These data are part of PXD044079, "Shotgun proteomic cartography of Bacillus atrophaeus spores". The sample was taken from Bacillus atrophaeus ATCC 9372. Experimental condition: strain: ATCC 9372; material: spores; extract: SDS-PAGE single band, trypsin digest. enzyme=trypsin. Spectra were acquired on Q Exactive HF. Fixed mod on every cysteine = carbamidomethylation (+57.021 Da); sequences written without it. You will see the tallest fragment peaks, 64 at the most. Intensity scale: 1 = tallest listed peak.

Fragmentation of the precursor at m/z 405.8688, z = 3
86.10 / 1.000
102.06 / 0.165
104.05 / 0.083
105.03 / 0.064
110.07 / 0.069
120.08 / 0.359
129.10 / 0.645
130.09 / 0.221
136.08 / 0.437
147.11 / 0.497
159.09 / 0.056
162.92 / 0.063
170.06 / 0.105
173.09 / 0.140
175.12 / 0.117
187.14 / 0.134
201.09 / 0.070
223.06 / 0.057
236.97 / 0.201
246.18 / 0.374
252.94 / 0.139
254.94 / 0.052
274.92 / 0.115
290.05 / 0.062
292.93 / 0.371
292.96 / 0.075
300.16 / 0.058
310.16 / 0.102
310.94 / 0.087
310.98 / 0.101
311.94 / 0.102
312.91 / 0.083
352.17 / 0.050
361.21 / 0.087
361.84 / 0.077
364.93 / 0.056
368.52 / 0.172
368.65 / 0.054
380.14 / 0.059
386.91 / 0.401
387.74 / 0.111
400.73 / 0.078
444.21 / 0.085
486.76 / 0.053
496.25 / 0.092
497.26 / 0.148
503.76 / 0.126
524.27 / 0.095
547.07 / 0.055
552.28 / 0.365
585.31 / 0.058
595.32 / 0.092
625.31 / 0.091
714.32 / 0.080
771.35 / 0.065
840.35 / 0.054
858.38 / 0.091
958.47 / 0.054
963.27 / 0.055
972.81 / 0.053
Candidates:
* AEKDFTYDVK (99%)
Modified residues: none; Formula: C55H82N12O19; Matched intensity: 37%; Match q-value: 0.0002; Taxon: Bacillus atrophaeus; Order taken from the database: A1-E2, K3-D4
Marked peaks: 102.06 is immonium E, 120.08 is immonium F, 129.10 is y1-H2O, 130.09 is y1-NH3, 136.08 is immonium Y, 147.11 is y1, 173.09 is a2, 201.09 is b2, 246.18 is y2, 361.21 is y3, 380.14 is int. TYD, 444.21 is b4, 524.27 is y4, 625.31 is y5